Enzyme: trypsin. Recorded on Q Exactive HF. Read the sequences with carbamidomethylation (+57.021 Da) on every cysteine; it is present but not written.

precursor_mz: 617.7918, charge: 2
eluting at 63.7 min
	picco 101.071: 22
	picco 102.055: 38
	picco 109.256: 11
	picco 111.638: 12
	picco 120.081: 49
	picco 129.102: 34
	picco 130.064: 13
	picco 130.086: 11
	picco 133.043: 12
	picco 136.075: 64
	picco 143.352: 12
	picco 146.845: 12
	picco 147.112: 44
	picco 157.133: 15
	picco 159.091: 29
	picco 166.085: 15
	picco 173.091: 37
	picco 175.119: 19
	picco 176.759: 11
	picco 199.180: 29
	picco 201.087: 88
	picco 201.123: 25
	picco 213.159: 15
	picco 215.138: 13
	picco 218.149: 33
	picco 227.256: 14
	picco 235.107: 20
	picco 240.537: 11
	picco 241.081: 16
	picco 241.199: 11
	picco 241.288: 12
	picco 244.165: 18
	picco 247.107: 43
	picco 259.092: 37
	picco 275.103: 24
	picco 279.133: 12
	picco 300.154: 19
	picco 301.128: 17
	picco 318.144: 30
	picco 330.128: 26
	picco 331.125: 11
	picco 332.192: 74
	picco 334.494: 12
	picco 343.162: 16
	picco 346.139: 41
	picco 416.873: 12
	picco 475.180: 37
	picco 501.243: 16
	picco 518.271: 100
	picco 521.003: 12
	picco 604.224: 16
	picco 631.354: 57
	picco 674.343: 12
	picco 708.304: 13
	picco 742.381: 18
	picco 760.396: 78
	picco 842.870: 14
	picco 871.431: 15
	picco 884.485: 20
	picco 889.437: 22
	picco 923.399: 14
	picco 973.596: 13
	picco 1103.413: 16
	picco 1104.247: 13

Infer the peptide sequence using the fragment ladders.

Neutral mass 1233.569 Da (precursor m/z 617.7918, 2+).

y series, C-terminal residue first, counted from water plus a proton (19.018):
y1 147.112: +128.094 = K
y2 218.149: +71.037 = A
y3 332.192: +114.043 = N
y4 518.271: +186.079 = W
y5 631.354: +113.083 = L/I
y6 760.396: +129.042 = E
y7 889.437: +129.041 = E
From the final y ion to the whole peptide (MH+): 345.14 = an unassigned stretch

With a proton (1.007) as the starting point, the b ladder from the N-terminus reads:
b ion 275.103: +274.096 = an unassigned stretch
b ion 346.139: +71.036 = A
b ion 475.180: +129.041 = E
b ion 604.224: +129.044 = E

The steps fix <274.096>AEELWNAK, where a mass stands for residues that they leave open. L stands for leucine or isoleucine, which have the same mass.

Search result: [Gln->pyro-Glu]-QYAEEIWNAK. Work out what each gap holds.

274.096 Da is [Gln->pyro-Glu]-QY, whose residues add up to 274.095.
Calculated mass 1233.567 Da; observed 1233.569 Da.

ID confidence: confident, 99%
Annotated peaks: 147.112 y1 +K, 218.149 y2 +A, 332.192 y3 +N, 518.271 y4 +W, 631.354 y5 +I, 760.396 y6 +E, 889.437 y7 +E, 275.103 b2 +[Gln->pyro-Glu]-QY, 346.139 b3 +A, 475.180 b4 +E, 604.224 b5 +E, 129.102 y1-H2O, 130.086 y1-NH3, 201.123 y2-NH3, 501.243 y4-NH3, 742.381 y6-H2O, 871.431 y7-H2O, 247.107 a2, 318.144 a3, 173.091 internal AE-CO, 201.087 internal AE, 235.107 internal YA, 241.081 internal EE-H2O, 259.092 internal EE, 301.128 internal WN, 330.128 internal AEE, 101.071 Q immonium, 102.055 E immonium, 136.075 Y immonium, 159.091 W immonium